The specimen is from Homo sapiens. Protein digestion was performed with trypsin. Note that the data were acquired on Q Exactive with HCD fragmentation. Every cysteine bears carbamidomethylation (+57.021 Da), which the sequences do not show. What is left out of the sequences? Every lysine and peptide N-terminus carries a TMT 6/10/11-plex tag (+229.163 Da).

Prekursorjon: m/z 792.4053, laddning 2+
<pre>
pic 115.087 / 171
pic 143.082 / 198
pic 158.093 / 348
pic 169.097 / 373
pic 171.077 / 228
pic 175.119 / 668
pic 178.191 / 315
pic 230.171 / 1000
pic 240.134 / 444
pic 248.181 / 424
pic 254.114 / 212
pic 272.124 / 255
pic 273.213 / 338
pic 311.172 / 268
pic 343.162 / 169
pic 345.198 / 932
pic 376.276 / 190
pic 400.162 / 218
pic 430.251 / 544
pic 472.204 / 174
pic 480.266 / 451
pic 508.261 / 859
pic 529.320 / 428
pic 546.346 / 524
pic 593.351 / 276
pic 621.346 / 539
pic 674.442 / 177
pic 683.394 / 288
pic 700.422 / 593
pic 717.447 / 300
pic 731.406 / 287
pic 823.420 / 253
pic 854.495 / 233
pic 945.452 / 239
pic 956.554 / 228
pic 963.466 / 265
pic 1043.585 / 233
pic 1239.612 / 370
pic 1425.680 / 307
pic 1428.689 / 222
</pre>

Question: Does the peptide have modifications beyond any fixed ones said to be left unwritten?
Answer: Yes. On the peptide: oxidation on W4.

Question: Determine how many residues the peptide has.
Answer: 11 residues long.

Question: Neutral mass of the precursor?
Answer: 1582.796 Da, obtained as 2 × (m/z − 1.00728).

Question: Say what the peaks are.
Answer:
158.093,y1-NH3
175.119,y1
230.171,whole tag
345.198,b1
480.266,a2
508.261,b2
593.351,a3
621.346,b3
823.420,b4
945.452,y8-H2O
963.466,y8
1239.612,y10

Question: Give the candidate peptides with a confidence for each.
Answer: DYIW[Oxidation]NTLNSGR
Est. probability: 90%

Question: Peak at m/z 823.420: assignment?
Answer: The identity of the m/z 823.420 peak is b4: the first 4 residues (DYIW), charge 1+.

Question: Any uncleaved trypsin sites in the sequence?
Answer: No, none.